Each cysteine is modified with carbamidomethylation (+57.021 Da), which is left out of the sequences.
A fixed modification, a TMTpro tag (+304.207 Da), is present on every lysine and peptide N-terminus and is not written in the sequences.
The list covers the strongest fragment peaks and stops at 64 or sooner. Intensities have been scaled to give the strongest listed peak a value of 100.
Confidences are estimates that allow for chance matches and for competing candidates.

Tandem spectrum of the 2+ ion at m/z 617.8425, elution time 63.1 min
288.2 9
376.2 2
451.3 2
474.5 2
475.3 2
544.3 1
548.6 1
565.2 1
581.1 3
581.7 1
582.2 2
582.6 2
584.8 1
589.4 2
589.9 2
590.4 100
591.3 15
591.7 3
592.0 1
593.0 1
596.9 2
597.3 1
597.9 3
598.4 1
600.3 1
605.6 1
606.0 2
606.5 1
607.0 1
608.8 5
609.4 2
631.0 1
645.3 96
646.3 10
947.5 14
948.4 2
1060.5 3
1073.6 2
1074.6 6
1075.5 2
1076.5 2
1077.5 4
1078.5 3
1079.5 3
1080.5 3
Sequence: AVDPMEIR (99%)
Mods: only the fixed ones
Elemental formula: C47[13C]7H92N12[15N]2O16S
Calculated mass: 1233.6712 Da
Mass error: -0.6 ppm
Backbone bonds with an ion: 4 of 7
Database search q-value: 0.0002
Protein: Exoenzymes regulatory protein AepA in lipid-linked oligosaccharide synthesis cluster (KY5_0439c, A0A291Q1R6)
Position in protein: 513-520
Fragment assignments: 288.2 y2, 376.2 b1, 590.4 b3, 591.3 b3+i, 608.8 p-H2O(2+), 645.3 y5, 646.3 y5+i, 947.5 b6, 948.4 b6+i, 1060.5 b7

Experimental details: Sample source (organism): Streptomyces formicae. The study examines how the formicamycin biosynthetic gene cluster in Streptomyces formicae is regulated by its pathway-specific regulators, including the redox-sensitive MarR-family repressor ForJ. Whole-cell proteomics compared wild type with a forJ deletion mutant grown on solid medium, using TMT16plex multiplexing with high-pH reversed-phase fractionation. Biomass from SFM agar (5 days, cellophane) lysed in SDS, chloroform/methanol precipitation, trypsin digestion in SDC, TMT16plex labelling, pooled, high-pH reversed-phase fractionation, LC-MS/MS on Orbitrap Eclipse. The sample: material: whole-cell biomass; medium: SFM agar; time: 5 days growth. Digest: trypsin. MS instrument: Orbitrap Eclipse | fragmentation: CID. Low-resolution MS/MS; allow 0.5 m/z on fragment masses.